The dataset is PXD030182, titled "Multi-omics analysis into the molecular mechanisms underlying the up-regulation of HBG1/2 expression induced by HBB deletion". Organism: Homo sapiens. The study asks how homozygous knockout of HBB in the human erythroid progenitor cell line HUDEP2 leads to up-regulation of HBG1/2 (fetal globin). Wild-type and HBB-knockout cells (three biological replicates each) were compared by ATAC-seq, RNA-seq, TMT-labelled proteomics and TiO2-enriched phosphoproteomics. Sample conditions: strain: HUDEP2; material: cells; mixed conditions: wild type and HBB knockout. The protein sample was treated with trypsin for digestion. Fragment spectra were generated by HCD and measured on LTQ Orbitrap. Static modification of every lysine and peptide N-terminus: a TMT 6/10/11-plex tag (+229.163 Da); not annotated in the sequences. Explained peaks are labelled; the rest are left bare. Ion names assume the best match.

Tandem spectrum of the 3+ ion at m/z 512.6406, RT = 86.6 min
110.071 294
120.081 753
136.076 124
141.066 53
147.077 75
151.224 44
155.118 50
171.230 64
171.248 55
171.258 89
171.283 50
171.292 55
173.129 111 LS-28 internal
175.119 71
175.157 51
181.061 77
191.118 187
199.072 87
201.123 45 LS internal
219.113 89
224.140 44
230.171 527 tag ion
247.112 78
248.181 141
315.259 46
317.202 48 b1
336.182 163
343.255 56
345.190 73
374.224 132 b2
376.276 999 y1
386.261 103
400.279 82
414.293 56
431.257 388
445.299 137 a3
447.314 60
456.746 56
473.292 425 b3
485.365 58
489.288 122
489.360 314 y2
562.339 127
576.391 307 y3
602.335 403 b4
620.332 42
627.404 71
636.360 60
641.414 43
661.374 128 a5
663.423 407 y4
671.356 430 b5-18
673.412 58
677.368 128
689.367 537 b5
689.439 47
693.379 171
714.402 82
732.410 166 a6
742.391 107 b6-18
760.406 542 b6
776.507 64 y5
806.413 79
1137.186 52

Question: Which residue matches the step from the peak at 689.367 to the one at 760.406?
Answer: The gap amounts to 71.039; the matching residue is alanine (A) at residue mass 71.037.

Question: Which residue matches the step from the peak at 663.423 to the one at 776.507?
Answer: With a residue mass of 113.084, leucine or isoleucine (L/I) matches the gap of 113.084.

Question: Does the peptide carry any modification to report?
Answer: Modifications to report: none.

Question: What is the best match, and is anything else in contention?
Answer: SGVESALSSLK
Posterior probability: 0.99

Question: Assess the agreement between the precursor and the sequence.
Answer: Theoretical m/z 512.6397; mass error +1.8 ppm.

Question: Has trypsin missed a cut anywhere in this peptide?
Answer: Missed sites: 0.

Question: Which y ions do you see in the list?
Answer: y1, y2, y3, y4 and y5.